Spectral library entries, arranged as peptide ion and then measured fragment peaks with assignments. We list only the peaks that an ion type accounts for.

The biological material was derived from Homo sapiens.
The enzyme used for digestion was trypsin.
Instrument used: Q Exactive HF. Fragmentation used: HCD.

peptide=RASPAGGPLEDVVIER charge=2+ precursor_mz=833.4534
```
157.108 (86) [y1-H2O]
175.119 (801) [y1]
287.136 (102) [y2-NH3]
304.162 (94) [y2]
516.313 (108) [y4]
526.260 (119) [b11 2+]
575.793 (98) [b12 2+]
615.384 (704) [y5]
824.443 (255) [p-H2O 2+]
824.938 (999) [p-NH3 2+]
936.484 (85) [b10]
1034.505 (87) [b11-NH3]
1051.519 (640) [b11]
1069.582 (100) [y9]
1150.592 (78) [b12]
1249.631 (500) [b13]
1351.722 (96) [y13]
1362.711 (92) [b14]
1491.773 (245) [b15]
1509.795 (108) [y15]
```
ID confidence: high, 99%